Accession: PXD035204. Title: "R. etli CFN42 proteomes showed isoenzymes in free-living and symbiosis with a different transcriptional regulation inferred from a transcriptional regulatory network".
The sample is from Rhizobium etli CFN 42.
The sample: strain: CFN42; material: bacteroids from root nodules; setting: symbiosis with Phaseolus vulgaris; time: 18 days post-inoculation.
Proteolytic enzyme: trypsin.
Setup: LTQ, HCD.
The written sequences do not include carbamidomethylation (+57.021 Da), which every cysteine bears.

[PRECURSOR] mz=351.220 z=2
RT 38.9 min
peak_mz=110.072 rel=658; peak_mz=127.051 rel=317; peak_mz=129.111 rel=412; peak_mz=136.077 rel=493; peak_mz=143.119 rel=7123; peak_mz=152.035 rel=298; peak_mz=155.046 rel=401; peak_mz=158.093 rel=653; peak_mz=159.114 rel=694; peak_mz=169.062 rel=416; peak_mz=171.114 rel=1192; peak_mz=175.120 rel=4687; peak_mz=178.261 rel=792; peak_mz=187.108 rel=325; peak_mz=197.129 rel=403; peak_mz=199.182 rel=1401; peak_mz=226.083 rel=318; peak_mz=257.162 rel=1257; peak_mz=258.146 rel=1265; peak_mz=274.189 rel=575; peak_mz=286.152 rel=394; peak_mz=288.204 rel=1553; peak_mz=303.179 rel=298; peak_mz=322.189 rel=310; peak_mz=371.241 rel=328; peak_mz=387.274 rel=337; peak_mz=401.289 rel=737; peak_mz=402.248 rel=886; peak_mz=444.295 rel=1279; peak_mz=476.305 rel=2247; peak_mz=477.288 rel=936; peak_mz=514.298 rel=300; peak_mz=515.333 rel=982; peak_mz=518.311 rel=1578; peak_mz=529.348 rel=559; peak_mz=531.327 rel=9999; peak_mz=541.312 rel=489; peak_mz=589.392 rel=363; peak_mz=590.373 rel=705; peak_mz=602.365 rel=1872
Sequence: AVSGIVR
Est. probability: 95%
Next best: nothing close
Intensity explained: 60% | Protein: Transcriptional repressor NrdR (nrdR, Q2KA24) | Protein positions: 87-93 | Species: Rhizobium etli | Stretches of unproven order: A1-V2
Peak identities: y1 = 175.12, y2 = 274.19, y3 = 387.27, y4 = 444.30, y5 = 531.33, b2 = 171.11, b3 = 258.15, y1-17 = 158.09, y2-17 = 257.16, y5-17 = 514.30, a2 = 143.12, internal VS-28 = 159.11, internal VS = 187.11